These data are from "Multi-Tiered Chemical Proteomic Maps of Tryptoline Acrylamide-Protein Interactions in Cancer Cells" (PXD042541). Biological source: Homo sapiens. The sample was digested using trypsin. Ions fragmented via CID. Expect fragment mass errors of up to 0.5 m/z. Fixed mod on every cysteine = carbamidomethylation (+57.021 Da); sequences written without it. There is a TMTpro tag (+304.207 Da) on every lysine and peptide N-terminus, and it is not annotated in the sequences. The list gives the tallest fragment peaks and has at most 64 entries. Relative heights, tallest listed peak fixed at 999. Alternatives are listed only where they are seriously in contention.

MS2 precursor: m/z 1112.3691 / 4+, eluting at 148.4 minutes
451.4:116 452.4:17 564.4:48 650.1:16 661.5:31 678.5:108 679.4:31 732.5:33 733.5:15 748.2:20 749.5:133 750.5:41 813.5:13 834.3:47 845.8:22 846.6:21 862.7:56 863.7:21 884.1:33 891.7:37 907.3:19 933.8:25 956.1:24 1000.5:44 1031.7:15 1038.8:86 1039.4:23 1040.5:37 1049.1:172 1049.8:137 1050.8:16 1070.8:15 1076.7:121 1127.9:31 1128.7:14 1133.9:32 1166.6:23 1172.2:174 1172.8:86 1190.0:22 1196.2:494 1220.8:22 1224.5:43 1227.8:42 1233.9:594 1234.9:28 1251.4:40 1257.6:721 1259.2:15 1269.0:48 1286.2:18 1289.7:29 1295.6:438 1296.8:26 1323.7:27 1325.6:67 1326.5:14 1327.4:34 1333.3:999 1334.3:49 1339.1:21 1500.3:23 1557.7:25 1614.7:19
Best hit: KKEPVGDDESVPENVLSFDDLTADALANLK - 0.99
Mods: only the fixed ones; Elemental formula: C172[13C]28H325N39[15N]8O64; Calculated monoisotopic mass: 4445.4324 Da; Precursor mass error: +3.4 ppm; Intensity explained: 40%; Protein match: Serine--tRNA ligase, cytoplasmic (SARS1, P49591); Taxon: Homo sapiens; Precursor neutral mass: 4445.447 Da
Peak identities:
451.4,y1
452.4,y1+i
564.4,y2
661.5,y3-NH3
678.5,y3
679.4,y3+i
732.5,y4-NH3
733.5,y4-NH3+i
749.5,y4
750.5,y4+i
834.3,b7^2
862.7,y5
863.7,y5+i
891.7,b8^2
933.8,y6
1038.8,b20^3
1049.1,b11^2
1076.7,b21^3
1172.2,b24^3
1220.8,y9
1333.3,y22^2